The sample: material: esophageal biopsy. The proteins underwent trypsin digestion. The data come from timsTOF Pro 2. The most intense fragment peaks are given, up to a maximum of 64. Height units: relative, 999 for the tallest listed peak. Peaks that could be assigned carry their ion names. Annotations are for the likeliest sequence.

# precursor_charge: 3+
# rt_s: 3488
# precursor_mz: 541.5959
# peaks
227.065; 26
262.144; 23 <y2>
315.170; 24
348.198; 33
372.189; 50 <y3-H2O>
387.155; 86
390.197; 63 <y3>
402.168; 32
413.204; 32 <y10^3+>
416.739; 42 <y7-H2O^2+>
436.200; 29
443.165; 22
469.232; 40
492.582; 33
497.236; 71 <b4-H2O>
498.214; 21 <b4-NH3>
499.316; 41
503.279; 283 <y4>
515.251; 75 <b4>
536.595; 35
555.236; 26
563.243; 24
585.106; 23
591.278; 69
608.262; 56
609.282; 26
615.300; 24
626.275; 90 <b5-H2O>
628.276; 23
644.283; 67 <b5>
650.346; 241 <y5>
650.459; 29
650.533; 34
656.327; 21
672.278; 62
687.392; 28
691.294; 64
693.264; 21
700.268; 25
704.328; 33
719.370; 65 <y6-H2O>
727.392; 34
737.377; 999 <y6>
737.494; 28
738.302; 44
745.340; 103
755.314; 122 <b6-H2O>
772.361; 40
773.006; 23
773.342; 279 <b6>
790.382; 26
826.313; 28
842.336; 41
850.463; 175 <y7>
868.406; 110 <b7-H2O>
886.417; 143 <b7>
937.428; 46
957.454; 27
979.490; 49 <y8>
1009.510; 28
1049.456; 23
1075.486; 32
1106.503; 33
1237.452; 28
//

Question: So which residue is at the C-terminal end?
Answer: Lysine, K.

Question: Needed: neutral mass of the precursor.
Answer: The calculation (m/z − 1.00728) × 3 returns 1621.766 Da.

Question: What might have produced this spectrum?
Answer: EKQEEELSFLQDK (prob. 99%)